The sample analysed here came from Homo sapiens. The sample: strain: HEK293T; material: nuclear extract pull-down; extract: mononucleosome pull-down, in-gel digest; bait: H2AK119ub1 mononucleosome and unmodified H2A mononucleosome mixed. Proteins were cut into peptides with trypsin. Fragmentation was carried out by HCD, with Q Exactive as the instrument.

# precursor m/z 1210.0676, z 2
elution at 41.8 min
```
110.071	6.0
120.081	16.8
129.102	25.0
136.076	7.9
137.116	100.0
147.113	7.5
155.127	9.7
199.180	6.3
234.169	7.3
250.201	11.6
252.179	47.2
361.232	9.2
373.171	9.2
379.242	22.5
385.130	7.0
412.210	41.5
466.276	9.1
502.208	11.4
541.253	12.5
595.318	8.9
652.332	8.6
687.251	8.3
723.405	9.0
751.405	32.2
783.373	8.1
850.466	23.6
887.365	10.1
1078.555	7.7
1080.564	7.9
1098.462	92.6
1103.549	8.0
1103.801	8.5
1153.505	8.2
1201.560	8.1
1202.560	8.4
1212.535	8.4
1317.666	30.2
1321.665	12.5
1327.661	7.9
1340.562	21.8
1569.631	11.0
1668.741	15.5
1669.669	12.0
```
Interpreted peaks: y1 +K[+8.0142] at 155.127 | y2 +P at 252.179 | y3 +C[+57.0215] at 412.210 | y4 +E at 541.253 | y6 +C[+57.0215]W at 887.365 | y8 +PN at 1098.462 | y10 +EL at 1340.562 | y12 +ND at 1569.631 | y13 +V at 1668.741 | y19++ at 1153.505 | b2 +IK[+8.0142] at 250.201 | b3 +E at 379.242 | b4 +S at 466.276 | b5 +E at 595.318 | b6 +G at 652.332 | b7 +V at 751.405 | b8 +V at 850.466 | b12 at 1321.665 | y1-H2O at 137.116 | y2-H2O at 234.169 | b3-H2O at 361.232 | parent-NH3++ at 1201.560 | internal SEGV at 373.171 | internal PNC[+57.0215]WE at 687.251
Proposed peptides:
  IK[+8.0142]ESEGVVNDELPNC[+57.0215]WEC[+57.0215]PK[+8.0142] [99%]
Calculated monoisotopic mass: 2418.1166 Da
Protein match: Lysine-specific demethylase 2B (KDM2B, Q8NHM5)
Location: 702-721